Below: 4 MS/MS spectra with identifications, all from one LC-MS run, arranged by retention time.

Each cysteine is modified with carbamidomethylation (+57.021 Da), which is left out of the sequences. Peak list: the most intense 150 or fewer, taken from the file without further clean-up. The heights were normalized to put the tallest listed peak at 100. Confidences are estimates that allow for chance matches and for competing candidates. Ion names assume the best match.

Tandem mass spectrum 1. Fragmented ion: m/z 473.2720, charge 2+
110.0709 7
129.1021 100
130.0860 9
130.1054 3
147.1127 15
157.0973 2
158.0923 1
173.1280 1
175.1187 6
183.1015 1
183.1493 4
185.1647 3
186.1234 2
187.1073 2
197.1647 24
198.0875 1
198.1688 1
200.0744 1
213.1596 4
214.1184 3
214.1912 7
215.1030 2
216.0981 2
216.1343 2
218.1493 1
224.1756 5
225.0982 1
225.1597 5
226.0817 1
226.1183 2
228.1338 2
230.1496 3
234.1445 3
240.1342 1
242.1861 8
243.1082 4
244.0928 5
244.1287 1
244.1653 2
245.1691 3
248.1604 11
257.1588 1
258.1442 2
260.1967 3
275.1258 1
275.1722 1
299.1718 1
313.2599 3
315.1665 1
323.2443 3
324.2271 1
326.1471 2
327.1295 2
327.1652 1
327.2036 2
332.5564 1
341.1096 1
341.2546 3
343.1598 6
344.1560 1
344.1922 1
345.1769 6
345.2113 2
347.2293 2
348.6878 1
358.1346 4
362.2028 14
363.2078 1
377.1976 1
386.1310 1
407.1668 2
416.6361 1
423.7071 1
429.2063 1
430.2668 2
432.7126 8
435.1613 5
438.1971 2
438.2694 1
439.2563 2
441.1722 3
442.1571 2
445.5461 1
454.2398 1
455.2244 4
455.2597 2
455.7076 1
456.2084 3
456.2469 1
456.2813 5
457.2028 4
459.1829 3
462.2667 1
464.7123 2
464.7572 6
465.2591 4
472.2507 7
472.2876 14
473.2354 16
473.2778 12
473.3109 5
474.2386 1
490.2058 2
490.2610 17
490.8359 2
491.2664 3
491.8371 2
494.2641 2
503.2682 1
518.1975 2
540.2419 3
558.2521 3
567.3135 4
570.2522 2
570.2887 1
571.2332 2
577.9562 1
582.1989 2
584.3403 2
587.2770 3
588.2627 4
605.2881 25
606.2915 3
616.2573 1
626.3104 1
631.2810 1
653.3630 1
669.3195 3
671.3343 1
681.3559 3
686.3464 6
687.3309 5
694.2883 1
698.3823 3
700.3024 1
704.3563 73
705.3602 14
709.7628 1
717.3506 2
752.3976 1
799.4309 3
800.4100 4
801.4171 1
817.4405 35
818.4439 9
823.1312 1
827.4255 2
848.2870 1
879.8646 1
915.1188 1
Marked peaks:
147.1127  y1 +K
248.1604  y2 +T
362.2028  y3 +N
490.2610  y4 +Q
605.2881  y5 +D
704.3563  y6 +V
817.4405  y7 +I
242.1861  b2 +KI
341.2546  b3 +V
456.2813  b4 +D
584.3403  b5 +Q
698.3823  b6 +N
799.4309  b7 +T
129.1021  y1-H2O
130.0860  y1-NH3
230.1496  y2-H2O
344.1922  y3-H2O
345.1769  y3-NH3
472.2507  y4-H2O
587.2770  y5-H2O
588.2627  y5-NH3
686.3464  y6-H2O
687.3309  y6-NH3
800.4100  y7-NH3
224.1756  b2-H2O
225.1597  b2-NH3
323.2443  b3-H2O
324.2271  b3-NH3
438.2694  b4-H2O
439.2563  b4-NH3
567.3135  b5-NH3
681.3559  b6-NH3
214.1912  a2
313.2599  a3
464.7572  p-NH3++
185.1647  internal IV-CO
187.1073  internal VD-CO
198.0875  internal NT-H2O
213.1596  internal IV
215.1030  internal VD
216.0981  internal NT
243.1082  internal QN
244.0928  internal DQ
326.1471  internal QNT-H2O
343.1598  internal VDQ
344.1560  internal QNT
358.1346  internal DQN
456.2469  internal IVDQ
457.2028  internal VDQN
459.1829  internal DQNT
130.1054  y1-H2O 13C
363.2078  y3 13C
465.2591  p-NH3++ 13C
491.2664  y4 13C
606.2915  y5 13C
705.3602  y6 13C
801.4171  y7-NH3 13C
818.4439  y7 13C
Peptide: KIVDQNTK
P(correct): 0.99
Calculated monoisotopic mass: 944.5291 Da | Bonds covered: 7 of 7 | Organism: Homo sapiens | Order not fixed by the main ion series: none

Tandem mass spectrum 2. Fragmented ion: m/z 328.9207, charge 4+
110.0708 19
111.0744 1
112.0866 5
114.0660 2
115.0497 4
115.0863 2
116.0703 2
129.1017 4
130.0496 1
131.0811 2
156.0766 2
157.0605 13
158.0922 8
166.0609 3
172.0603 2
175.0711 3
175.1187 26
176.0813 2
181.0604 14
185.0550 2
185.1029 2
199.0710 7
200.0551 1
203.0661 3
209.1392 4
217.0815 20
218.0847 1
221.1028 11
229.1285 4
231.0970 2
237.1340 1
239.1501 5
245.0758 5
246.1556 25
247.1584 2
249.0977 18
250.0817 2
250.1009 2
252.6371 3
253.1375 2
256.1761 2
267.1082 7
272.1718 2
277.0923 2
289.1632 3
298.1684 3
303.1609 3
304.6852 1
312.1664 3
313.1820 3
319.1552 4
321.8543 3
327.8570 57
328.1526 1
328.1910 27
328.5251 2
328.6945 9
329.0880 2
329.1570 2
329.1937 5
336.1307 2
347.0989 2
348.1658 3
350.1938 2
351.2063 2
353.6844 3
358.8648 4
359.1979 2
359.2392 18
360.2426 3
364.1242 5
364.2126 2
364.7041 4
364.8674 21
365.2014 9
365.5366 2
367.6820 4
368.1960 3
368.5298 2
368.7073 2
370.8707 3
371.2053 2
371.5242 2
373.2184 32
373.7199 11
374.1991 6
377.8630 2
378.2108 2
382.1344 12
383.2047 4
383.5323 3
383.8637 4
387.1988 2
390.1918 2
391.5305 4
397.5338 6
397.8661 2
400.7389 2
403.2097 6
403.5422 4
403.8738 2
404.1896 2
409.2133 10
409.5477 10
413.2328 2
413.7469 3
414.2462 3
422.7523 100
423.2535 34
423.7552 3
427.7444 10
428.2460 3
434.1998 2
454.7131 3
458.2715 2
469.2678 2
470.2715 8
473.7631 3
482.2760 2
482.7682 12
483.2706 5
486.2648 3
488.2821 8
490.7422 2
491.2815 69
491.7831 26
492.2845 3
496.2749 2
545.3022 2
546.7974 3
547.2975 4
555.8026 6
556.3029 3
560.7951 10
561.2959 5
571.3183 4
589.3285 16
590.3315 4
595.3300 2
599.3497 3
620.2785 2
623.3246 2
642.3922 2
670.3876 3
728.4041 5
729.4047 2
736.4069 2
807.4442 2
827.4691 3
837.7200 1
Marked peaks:
175.1187  y1 +R
246.1556  y2 +A
359.2392  y3 +L
488.2821  y4 +E
589.3285  y5 +T
373.2184  y6++ +R
422.7523  y7++ +V
491.2815  y8++ +H
555.8026  y9++ +E
370.8707  y9+++
409.2133  y10+++ +D
203.0661  b2 +SD
158.0922  y1-NH3
229.1285  y2-NH3
470.2715  y4-H2O
571.3183  y5-H2O
728.4041  y6-NH3
364.2126  y6-H2O++
364.7041  y6-NH3++
827.4691  y7-NH3
413.7469  y7-H2O++
482.2760  y8-H2O++
482.7682  y8-NH3++
546.7974  y9-H2O++
185.0550  b2-H2O
404.1896  b7-H2O++
175.0711  a2
209.1392  internal HV-CO
217.0815  internal DE-CO
231.0970  internal TE
237.1340  internal HV
245.0758  internal DE
249.0977  internal EH-H2O
256.1761  internal VR
267.1082  internal EH
364.1242  internal DEH-H2O
382.1344  internal DEH
387.1988  internal RTE
486.2648  internal VRTE
110.0708  immonium H
112.0866  immonium R-NH3
111.0744  immonium H 13C
218.0847  internal DE-CO 13C
247.1584  y2 13C
250.1009  internal EH-H2O 13C
360.2426  y3 13C
371.2053  y9+++ 13C
373.7199  y6++ 13C
409.5477  y10+++ 13C
423.2535  y7++ 13C
423.7552  y7++ 13C2
483.2706  y8-NH3++ 13C
491.7831  y8++ 13C
492.2845  y8++ 13C2
547.2975  y9-H2O++ 13C
556.3029  y9++ 13C
590.3315  y5 13C
729.4047  y6-NH3 13C
Peptide: SDEHVRTELAR
P(correct): 0.99
Calculated monoisotopic mass: 1311.6531 Da | Bonds covered: 10 of 10 | Organism: Homo sapiens | Order not fixed by the main ion series: none

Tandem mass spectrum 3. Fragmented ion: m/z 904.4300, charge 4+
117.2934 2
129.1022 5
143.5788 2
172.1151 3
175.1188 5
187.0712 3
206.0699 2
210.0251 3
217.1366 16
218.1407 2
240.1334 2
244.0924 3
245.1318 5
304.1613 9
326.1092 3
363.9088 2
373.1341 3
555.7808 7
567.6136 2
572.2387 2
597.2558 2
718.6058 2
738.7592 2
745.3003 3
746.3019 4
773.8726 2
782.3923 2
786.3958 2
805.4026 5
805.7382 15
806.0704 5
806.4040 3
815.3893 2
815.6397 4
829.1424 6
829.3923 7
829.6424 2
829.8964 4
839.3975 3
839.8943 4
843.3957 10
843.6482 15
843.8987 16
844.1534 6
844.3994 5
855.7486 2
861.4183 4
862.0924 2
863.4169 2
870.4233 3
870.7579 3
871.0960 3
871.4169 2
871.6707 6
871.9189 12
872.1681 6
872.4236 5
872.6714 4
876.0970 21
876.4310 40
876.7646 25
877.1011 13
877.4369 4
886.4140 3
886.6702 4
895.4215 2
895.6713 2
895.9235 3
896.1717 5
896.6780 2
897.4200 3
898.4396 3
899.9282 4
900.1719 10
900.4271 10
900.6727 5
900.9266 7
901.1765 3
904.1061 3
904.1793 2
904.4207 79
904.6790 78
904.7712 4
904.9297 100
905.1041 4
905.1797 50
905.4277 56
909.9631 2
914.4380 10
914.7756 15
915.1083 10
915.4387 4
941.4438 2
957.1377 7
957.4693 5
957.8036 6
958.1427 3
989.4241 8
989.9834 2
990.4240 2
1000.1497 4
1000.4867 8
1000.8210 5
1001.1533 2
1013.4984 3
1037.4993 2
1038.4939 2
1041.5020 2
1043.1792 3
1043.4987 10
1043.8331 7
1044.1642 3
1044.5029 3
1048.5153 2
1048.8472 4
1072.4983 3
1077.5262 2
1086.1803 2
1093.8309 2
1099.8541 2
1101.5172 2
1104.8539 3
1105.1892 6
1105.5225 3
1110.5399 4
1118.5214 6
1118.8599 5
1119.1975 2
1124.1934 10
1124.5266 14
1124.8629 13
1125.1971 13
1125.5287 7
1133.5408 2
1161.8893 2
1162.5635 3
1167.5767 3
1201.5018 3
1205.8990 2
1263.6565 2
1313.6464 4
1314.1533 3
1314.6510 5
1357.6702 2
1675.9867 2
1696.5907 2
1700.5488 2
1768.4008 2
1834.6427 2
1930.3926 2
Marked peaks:
175.1188  y1 +R
304.1613  y2 +E
786.3958  y12++
567.6136  y13+++ +E
805.4026  y19+++
1313.6464  y21++ +PD
876.0970  y21+++
914.4380  y22+++ +D
957.1377  y23+++ +K
1000.1497  y24+++ +E
1086.1803  y26+++ +EE
1105.1892  y27+++ +G
829.1424  y27++++
1124.1934  y28+++ +G
1161.8893  y29+++ +L
871.6707  y29++++
245.1318  b2 +ML
746.3019  b7
989.4241  b9 +KD
1201.5018  b11 +PD
843.3957  b22+++
143.5788  y2-H2O++
217.1366  a2
899.9282  p-H2O++++
900.1719  p-NH3++++
244.0924  internal GGE
373.1341  internal GGEE
218.1407  a2 13C
829.3923  y27++++ 13C
829.6424  y27++++ 13C2
829.8964  y27++++ 13C3
871.9189  y29++++ 13C
872.1681  y29++++ 13C2
872.4236  y29++++ 13C3
876.4310  y21+++ 13C
876.7646  y21+++ 13C2
877.1011  y21+++ 13C3
900.4271  p-NH3++++ 13C
900.6727  p-NH3++++ 13C2
900.9266  p-NH3++++ 13C3
914.7756  y22+++ 13C
915.1083  y22+++ 13C2
915.4387  y22+++ 13C3
957.4693  y23+++ 13C
957.8036  y23+++ 13C2
958.1427  y23+++ 13C3
990.4240  b9 13C
1000.4867  y24+++ 13C
1000.8210  y24+++ 13C2
1001.1533  y24+++ 13C3
1105.5225  y27+++ 13C
1124.5266  y28+++ 13C
1124.8629  y28+++ 13C2
1125.1971  y28+++ 13C3
1314.1533  y21++ 13C
1314.6510  y21++ 13C2
Peptide: MLGGEEEKDPDAQKKEEERQEALRQQEEER
P(correct): 0.99
Calculated monoisotopic mass: 3613.6914 Da | Bonds covered: 14 of 29 | Organism: Homo sapiens | Order not fixed by the main ion series: P10-D11, A12-E17, R19-A22, L23-E28

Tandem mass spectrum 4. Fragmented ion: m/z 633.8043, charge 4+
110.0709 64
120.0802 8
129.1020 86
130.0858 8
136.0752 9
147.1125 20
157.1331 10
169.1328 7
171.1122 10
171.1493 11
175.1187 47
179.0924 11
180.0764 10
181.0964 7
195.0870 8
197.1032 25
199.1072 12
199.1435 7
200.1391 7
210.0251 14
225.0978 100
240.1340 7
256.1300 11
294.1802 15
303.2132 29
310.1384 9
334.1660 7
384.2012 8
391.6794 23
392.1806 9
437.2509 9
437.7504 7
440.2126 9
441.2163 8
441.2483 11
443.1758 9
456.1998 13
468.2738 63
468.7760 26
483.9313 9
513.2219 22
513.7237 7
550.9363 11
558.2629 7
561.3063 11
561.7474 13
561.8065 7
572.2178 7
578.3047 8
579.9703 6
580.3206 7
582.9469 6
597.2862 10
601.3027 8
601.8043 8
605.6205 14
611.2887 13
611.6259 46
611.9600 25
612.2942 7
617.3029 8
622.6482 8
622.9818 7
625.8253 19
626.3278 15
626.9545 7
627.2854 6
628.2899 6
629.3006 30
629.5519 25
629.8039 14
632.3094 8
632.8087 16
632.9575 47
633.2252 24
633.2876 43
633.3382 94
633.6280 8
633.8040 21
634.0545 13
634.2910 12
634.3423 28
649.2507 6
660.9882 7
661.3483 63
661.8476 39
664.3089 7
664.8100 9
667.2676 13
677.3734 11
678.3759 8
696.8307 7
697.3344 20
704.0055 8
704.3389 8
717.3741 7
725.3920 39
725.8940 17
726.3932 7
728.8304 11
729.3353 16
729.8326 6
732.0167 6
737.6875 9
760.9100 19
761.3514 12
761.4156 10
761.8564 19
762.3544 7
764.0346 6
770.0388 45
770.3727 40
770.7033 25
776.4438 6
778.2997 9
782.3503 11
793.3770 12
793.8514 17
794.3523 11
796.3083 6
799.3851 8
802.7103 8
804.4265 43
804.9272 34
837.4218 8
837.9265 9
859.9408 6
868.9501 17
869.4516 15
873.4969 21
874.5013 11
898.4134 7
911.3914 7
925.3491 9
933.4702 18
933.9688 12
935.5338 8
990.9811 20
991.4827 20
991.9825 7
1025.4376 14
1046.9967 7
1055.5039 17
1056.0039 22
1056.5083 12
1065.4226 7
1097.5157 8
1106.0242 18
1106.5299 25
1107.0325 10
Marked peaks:
175.1187  y1 +R
303.2132  y2 +K
935.5338  y7
468.2738  y7++
561.3063  y9++ +AD
625.8253  y10++ +E
661.3483  y11++ +A
725.3920  y12++ +K
483.9313  y12+++
760.9100  y13++ +A
804.4265  y14++ +S
868.9501  y15++ +E
933.4702  y16++ +E
622.6482  y16+++
990.9811  y17++ +D
660.9882  y17+++
1055.5039  y18++ +E
704.0055  y18+++
1106.0242  y19++ +T
737.6875  y19+++
770.0388  y20+++ +P
225.0978  b2 +HS
667.2676  b6
796.3083  b7 +E
925.3491  b8 +E
859.9408  y15-H2O++
1046.9967  y18-NH3++
1097.5157  y19-NH3++
649.2507  b6-H2O
778.2997  b7-H2O
197.1032  a2
629.3006  p-H2O++++
629.5519  p-NH3++++
633.8040  p++++
171.1122  internal PT-CO
181.0964  internal PT-H2O
199.1072  internal PT
200.1391  internal AK
443.1758  internal PTED
572.2178  internal PTEDE
110.0709  immonium H
136.0752  immonium Y
468.7760  y7++ 13C
561.8065  y9++ 13C
622.9818  y16+++ 13C
626.3278  y10++ 13C
629.8039  p-NH3++++ 13C
634.0545  p++++ 13C
661.8476  y11++ 13C
704.3389  y18+++ 13C
725.8940  y12++ 13C
726.3932  y12++ 13C2
761.4156  y13++ 13C
770.3727  y20+++ 13C
770.7033  y20+++ 13C2
804.9272  y14++ 13C
869.4516  y15++ 13C
933.9688  y16++ 13C
991.4827  y17++ 13C
991.9825  y17++ 13C2
1056.0039  y18++ 13C
1056.5083  y18++ 13C2
1106.5299  y19++ 13C
1107.0325  y19++ 13C2
Peptide: HSPTEDEESAKAEADAYIREKR
P(correct): 0.99
Calculated monoisotopic mass: 2531.1888 Da | Bonds covered: 15 of 21 | Organism: Homo sapiens | Order not fixed by the main ion series: H1-S2, A14-D15, A16-E20

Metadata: The analysed material came from Homo sapiens. Recorded for this sample: clinical group: histologically normal; time: adult; material: frontal cortex; extract: basic reversed-phase peptide fractionation; method: basic reversed-phase fractionation, LTQ Orbitrap Elite; fraction: 05. The protease used was trypsin. Precursors were fragmented using HCD.